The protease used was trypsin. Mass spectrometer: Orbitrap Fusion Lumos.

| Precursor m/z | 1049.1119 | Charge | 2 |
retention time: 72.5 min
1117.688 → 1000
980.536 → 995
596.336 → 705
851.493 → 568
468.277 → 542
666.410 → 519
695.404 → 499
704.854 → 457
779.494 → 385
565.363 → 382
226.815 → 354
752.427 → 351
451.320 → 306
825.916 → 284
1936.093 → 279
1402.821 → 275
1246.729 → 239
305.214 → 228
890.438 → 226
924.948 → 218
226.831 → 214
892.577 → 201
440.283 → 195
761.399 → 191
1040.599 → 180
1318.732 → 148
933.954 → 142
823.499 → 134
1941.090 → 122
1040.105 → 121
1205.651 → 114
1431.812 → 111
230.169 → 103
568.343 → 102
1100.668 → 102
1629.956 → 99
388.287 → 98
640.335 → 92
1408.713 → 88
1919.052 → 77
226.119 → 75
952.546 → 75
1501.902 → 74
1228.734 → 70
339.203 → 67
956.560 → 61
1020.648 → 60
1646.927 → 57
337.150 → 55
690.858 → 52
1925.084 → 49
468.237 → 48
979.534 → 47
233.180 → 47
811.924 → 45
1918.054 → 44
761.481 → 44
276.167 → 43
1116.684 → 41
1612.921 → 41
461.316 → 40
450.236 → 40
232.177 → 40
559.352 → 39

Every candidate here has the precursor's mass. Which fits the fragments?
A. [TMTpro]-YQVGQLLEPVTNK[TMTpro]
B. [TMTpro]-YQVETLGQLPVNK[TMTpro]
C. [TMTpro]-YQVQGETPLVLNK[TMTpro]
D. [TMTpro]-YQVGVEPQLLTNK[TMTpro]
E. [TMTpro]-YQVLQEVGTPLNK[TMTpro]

D, [TMTpro]-YQVGVEPQLLTNK[TMTpro].

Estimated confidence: 0.99
Fragment assignments: internal PQ at 226.12, whole tag at 305.21, internal PQL at 339.20, a1 at 440.28, y1 at 451.32, b1 at 468.28, y7^2 at 559.35, y2 at 565.36, a2 at 568.34, b2 at 596.34, y3 at 666.41, b3 at 695.40, b4 at 752.43, y4-H2O at 761.48, y4 at 779.49, a5 at 823.50, b5 at 851.49, y5 at 892.58, a6 at 952.55, b6 at 980.54, parent-H2O^2 at 1040.11, parent-NH3^2 at 1040.60, y7-NH3 at 1100.67, y7 at 1117.69, b8 at 1205.65, y8 at 1246.73, b9 at 1318.73, y10 at 1402.82, b10 at 1431.81, y11 at 1501.90, y12-NH3 at 1612.92, y12 at 1629.96